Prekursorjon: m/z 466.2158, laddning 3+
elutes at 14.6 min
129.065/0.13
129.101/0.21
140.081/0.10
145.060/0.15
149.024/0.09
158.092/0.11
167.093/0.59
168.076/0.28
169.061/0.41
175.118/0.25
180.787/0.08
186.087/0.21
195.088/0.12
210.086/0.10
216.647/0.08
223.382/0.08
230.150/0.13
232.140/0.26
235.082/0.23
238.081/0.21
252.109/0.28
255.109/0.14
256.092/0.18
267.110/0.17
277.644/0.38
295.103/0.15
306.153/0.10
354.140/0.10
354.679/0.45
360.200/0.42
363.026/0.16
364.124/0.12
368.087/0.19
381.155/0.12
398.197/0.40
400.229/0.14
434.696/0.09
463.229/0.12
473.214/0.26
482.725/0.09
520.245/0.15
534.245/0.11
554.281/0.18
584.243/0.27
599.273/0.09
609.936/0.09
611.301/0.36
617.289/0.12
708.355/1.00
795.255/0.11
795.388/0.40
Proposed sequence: QGSGSGQSPGH[Carbamidomethyl]GQR - moderate
Observed mass: 1395.626 Da
Marked peaks:
129.065/0.13 [unassigned]
129.101/0.21 [unassigned]
140.081/0.10 [unassigned]
145.060/0.15 [internal-GS]
149.024/0.09 [unassigned]
158.092/0.11 [a2]
167.093/0.59 [unassigned]
168.076/0.28 [b2-H2O]
169.061/0.41 [b2-NH3]
175.118/0.25 [y1]
180.787/0.08 [unassigned]
186.087/0.21 [b2]
195.088/0.12 [unassigned]
210.086/0.10 [unassigned]
216.647/0.08 [unassigned]
223.382/0.08 [unassigned]
230.150/0.13 [unassigned]
232.140/0.26 [unassigned]
235.082/0.23 [unassigned]
238.081/0.21 [unassigned]
252.109/0.28 [internal-GH[Carbamidomethyl]]
255.109/0.14 [b3-H2O]
256.092/0.18 [b3-NH3]
267.110/0.17 [unassigned]
277.644/0.38 [y4^2]
295.103/0.15 [unassigned]
306.153/0.10 [y5^2]
354.140/0.10 [unassigned]
354.679/0.45 [y6^2]
360.200/0.42 [y3]
363.026/0.16 [unassigned]
364.124/0.12 [unassigned]
368.087/0.19 [unassigned]
381.155/0.12 [unassigned]
398.197/0.40 [y7^2]
400.229/0.14 [unassigned]
434.696/0.09 [unassigned]
463.229/0.12 [unassigned]
473.214/0.26 [unassigned]
482.725/0.09 [unassigned]
520.245/0.15 [unassigned]
534.245/0.11 [y10^2]
554.281/0.18 [y4]
584.243/0.27 [b7-H2O]
599.273/0.09 [unassigned]
609.936/0.09 [unassigned]
611.301/0.36 [y5]
617.289/0.12 [unassigned]
708.355/1.00 [y6]
795.255/0.11 [unassigned]
795.388/0.40 [y7]

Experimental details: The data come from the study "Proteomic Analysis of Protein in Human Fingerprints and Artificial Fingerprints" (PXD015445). Organism(s): Homo sapiens. Cleaved with trypsin. Instrument and fragmentation method: Q Exactive, HCD.